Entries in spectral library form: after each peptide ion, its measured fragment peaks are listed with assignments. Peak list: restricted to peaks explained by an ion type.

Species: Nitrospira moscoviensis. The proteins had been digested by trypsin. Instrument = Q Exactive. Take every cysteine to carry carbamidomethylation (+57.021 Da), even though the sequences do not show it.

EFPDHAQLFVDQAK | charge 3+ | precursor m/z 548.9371
120.080 999 immonium F
129.102 329 y1-18
130.085 132 y1-17
147.112 180 y1
201.122 216 y2-17
218.148 121 y2
249.122 406 a2
328.196 97 y3-18
329.180 104 y3-17
343.159 86 internal-VDQ
346.207 91 y3
350.144 84 internal-PDH
421.182 71 internal-PDHA
461.232 199 y4
560.303 231 y5
578.807 67 y10^2
662.320 63 internal-PDHAQL
679.279 79 b6-18
707.371 186 y6
807.338 155 b7-18
820.453 78 y7
1019.547 70 y9
Conf.: 99%

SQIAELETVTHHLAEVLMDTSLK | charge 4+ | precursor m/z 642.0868
185.128 231 internal-IA
199.070 124 b2-17
201.087 259 internal-AE
201.122 80 internal-TV
215.138 100 internal-EL-28
216.097 999 b2
239.111 79 internal-TH
243.133 147 internal-EL
251.149 75 internal-HL
260.195 103 y2
275.125 60 internal-HH
312.153 53 b3-17
314.170 184 internal-IAE
329.180 130 b3
347.228 130 y3
443.211 44 internal-AELE
448.275 235 y4
509.754 52 y9-17^2
512.228 50 b5-17
529.264 45 b5
563.300 295 y5
678.861 68 y12^2
694.338 489 y6
807.421 230 y7
830.423 65 b15^2
847.445 44 y15^2
889.445 69 y16-17^2
897.971 103 y16^2
906.493 41 y8
953.984 54 y17-17^2
1018.495 78 y9-17
1035.532 75 y9
1106.572 147 y10
1219.655 95 y11
1356.723 103 y12
Conf.: 90%